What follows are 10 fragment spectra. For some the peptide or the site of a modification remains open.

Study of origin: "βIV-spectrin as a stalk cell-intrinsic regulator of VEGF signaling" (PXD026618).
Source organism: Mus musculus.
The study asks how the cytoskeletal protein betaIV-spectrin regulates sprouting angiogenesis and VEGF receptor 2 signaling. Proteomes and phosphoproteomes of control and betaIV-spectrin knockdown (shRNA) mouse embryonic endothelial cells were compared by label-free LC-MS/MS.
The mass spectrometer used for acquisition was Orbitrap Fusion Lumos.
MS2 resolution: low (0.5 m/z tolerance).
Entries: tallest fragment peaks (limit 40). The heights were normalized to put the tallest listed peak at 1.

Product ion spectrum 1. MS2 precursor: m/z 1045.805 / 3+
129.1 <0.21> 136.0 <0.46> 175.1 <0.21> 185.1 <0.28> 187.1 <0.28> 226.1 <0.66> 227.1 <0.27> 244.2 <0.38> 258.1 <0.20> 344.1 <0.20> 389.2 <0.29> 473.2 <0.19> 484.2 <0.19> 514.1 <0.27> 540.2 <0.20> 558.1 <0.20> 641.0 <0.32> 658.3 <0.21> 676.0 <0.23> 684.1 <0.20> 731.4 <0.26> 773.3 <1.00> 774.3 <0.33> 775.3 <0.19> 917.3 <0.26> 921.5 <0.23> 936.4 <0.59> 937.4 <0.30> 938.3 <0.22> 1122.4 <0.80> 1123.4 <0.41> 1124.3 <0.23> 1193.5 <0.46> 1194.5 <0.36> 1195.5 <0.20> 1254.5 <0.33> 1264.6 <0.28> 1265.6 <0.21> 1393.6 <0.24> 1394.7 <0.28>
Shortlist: no peptide assigned
Observed mass: 3134.393 Da

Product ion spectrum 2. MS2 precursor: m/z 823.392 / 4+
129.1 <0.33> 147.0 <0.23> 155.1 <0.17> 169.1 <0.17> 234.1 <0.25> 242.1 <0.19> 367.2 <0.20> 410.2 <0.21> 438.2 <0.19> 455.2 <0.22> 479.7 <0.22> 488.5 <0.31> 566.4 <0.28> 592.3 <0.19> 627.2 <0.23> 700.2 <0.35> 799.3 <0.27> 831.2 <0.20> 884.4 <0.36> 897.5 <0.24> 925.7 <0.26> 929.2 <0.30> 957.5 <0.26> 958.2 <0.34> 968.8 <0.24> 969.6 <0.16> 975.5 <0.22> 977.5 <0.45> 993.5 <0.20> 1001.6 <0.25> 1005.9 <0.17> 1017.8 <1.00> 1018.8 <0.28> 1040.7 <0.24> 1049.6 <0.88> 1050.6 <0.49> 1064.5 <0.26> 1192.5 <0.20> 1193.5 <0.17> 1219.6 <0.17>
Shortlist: unidentified
Observed mass: 3289.539 Da

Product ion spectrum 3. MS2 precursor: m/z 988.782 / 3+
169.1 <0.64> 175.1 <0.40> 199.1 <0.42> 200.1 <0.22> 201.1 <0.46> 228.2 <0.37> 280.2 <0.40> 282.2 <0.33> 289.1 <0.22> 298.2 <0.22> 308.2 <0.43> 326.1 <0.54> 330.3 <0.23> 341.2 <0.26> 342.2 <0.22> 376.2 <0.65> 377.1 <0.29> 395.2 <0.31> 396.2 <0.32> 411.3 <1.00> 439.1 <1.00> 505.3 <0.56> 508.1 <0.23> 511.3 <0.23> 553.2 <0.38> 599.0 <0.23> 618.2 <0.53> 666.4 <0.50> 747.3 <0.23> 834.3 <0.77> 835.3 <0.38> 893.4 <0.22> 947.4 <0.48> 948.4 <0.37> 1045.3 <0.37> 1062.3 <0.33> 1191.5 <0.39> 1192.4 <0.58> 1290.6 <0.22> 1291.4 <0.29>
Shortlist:
1. [Ammonia-loss]-QTLINIPALNDS[Phospho]DSEVEDISEIESNR [60%]
2. [Ammonia-loss]-QTLINIPALNDSDS[Phospho]EVEDISEIESNR [40%]
Observed mass: 2963.324 Da
Interpreted peaks (top candidate): 175.1 (y1), 289.1 (y2), 298.2 (a3), 326.1 (b3), 376.2 (y3), 439.1 (b4), 505.3 (y4), 553.2 (b5), 618.2 (y5), 666.4 (b6), 747.3 (y6), 834.3 (y7), 835.3 (y7 isotope), 947.4 (y8), 948.4 (y8 isotope), 1062.3 (y9), 1191.5 (y10), 1290.6 (y11)

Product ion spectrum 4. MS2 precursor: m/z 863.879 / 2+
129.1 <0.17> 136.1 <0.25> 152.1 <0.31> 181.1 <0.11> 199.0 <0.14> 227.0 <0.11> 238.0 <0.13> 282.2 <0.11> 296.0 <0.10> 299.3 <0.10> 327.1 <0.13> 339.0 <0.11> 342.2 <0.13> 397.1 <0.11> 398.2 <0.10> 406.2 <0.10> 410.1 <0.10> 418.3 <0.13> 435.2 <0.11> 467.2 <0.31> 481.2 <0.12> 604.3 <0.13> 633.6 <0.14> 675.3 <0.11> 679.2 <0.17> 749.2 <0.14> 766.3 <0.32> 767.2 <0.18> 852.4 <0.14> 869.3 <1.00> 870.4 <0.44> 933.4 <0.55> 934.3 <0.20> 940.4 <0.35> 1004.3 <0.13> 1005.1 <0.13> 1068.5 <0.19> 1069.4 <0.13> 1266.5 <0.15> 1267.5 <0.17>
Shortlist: unidentified
Observed mass: 1725.743 Da

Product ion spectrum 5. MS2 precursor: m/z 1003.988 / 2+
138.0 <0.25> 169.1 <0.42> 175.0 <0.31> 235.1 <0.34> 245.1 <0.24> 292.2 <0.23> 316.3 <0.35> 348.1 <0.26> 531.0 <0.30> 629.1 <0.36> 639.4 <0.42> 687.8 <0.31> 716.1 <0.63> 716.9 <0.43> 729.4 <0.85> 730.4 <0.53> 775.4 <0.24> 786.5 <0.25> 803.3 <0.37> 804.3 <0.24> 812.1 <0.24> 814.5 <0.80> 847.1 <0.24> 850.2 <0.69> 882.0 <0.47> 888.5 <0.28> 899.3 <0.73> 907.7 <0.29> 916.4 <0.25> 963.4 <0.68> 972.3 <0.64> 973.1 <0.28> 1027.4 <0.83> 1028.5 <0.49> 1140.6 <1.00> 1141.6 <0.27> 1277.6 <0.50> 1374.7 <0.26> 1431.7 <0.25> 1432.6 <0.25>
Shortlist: none found
Observed mass: 2005.961 Da

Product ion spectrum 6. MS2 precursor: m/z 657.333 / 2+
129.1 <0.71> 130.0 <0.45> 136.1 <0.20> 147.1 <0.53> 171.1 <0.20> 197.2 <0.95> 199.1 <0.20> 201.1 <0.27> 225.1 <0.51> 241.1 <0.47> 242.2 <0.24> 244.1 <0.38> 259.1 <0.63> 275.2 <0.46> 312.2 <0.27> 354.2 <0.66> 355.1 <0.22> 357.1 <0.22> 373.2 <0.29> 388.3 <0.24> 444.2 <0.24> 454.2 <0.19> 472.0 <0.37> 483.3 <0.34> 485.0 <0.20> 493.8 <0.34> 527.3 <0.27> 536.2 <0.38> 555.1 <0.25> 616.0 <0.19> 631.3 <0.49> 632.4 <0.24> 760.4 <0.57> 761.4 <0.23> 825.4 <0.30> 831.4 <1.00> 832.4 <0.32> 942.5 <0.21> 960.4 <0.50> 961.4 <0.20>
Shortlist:
1. [Gln->pyro-Glu]-QLEEAENELKK [99%]
Observed mass: 1312.651 Da
Interpreted peaks: 129.1 (y1-H2O), 147.1 (y1), 197.2 (a2), 225.1 (b2), 275.2 (y2), 354.2 (b3), 355.1 (b3 isotope), 388.3 (y3), 483.3 (b4), 631.3 (y5), 632.4 (y5 isotope), 760.4 (y6), 761.4 (y6 isotope), 831.4 (y7), 832.4 (y7 isotope), 942.5 (y8-H2O), 960.4 (y8), 961.4 (y8 isotope)

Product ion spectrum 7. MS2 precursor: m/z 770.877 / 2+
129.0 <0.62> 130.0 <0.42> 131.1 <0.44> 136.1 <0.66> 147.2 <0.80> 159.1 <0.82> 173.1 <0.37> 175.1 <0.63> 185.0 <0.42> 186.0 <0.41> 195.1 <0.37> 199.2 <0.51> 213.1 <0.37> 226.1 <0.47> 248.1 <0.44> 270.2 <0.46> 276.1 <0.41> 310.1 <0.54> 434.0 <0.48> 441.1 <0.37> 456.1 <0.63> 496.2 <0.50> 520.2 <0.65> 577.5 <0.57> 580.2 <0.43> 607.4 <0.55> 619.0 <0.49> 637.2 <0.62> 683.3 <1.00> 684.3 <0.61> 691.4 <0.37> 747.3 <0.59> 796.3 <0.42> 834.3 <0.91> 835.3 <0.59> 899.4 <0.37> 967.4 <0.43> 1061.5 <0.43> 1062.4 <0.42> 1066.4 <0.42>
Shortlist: unassigned
Observed mass: 1539.739 Da

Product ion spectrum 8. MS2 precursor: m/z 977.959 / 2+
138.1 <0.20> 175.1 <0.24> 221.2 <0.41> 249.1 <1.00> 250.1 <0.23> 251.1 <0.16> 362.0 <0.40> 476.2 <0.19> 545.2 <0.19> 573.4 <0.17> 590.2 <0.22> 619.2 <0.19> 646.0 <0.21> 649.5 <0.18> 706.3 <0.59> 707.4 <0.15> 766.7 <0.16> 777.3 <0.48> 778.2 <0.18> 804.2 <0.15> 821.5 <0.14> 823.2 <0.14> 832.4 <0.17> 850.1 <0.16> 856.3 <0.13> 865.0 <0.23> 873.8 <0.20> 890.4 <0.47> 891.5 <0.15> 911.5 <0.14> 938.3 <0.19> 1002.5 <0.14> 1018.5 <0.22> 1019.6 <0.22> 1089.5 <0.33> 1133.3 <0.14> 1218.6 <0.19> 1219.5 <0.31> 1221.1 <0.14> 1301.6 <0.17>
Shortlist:
1. [Gln->pyro-Glu]-QHLNNM[Oxidation]EAQLASQSTQR [99%]
Observed mass: 1953.903 Da
Interpreted peaks: 175.1 (y1), 221.2 (a2), 249.1 (b2), 362.0 (b3), 476.2 (b4), 545.2 (y10 2+), 590.2 (b5), 619.2 (y5), 706.3 (y6), 707.4 (y6 isotope), 777.3 (y7), 778.2 (y7 isotope), 890.4 (y8), 891.5 (y8 isotope), 1018.5 (y9), 1089.5 (y10), 1218.6 (y11)

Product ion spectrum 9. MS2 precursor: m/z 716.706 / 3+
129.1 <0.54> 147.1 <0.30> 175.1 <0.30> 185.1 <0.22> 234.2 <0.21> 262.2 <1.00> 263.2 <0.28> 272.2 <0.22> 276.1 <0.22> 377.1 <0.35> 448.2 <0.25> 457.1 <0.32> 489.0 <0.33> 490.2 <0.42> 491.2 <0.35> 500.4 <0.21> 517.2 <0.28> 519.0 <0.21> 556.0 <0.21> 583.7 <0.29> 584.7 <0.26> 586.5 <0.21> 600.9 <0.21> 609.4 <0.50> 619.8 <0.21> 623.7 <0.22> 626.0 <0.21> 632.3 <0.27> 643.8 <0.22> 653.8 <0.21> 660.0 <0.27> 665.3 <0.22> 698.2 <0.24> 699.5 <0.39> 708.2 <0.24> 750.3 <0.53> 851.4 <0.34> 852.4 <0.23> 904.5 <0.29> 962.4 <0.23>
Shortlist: unassigned
Observed mass: 2147.096 Da

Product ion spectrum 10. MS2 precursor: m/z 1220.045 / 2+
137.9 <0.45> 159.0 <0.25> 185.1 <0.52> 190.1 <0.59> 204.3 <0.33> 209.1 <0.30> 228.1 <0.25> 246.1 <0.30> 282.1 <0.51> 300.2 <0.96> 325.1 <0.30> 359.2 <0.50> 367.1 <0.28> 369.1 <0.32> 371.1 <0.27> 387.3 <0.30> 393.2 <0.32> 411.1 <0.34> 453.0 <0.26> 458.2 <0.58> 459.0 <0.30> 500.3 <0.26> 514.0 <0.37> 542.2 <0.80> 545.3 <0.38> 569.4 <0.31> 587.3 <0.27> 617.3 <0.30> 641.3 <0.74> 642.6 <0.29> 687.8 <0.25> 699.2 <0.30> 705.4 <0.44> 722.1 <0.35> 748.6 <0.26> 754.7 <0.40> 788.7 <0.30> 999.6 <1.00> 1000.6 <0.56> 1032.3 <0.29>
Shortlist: not identified
Observed mass: 2438.075 Da